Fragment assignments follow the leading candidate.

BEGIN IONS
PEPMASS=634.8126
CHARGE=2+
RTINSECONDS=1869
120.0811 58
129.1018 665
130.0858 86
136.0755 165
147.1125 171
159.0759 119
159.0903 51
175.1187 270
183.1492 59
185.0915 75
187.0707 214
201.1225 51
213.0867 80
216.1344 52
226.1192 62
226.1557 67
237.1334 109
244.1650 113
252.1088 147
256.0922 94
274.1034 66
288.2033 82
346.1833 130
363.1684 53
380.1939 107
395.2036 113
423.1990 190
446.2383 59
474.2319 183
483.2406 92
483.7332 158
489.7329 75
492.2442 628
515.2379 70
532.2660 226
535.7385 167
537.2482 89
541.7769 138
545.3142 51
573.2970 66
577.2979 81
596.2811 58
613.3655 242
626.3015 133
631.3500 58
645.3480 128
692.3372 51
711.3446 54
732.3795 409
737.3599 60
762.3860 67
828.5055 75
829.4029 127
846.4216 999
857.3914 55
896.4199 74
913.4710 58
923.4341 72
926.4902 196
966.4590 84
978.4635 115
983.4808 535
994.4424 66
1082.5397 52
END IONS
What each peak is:
m/z 175.1187: y1 +R
m/z 346.1833: y3 +GN
m/z 532.2660: y4 +W
m/z 645.3480: y5 +L
m/z 732.3795: y6 +S
m/z 846.4216: y7 +N
m/z 983.4808: y8 +H
m/z 492.2442: y8++
m/z 1082.5397: y9 +V
m/z 541.7769: y9++
m/z 577.2979: y10++ +A
m/z 187.0707: b2 +DA
m/z 423.1990: b4 +VH
m/z 537.2482: b5 +N
m/z 737.3599: b7 +SL
m/z 923.4341: b8 +W
m/z 515.2379: y4-NH3
m/z 829.4029: y7-NH3
m/z 966.4590: y8-NH3
m/z 483.2406: y8-H2O++
m/z 483.7332: y8-NH3++
m/z 159.0759: a2
m/z 395.2036: a4
m/z 626.3015: parent-NH3++
m/z 201.1225: internal SL
m/z 237.1334: internal VH
m/z 252.1088: internal HN
m/z 159.0903: immonium W
Potential peptides:
  DAVHNSLWGNR (firm)
Formula: C54H81N19O17
Matched intensity: 59%
Bonds covered: 9 of 10
Organism: Mus musculus

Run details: This sample is of Mus musculus origin. The sample: strain: C57; material: sensorimotor cortex homogenate; treatment: alpha-synuclein preformed fibrils; time: 3 months post-injection; extract: phosphopeptide enrichment (PolyMAC). Digestion was done with trypsin. Run on Orbitrap Fusion Lumos, fragmented with HCD.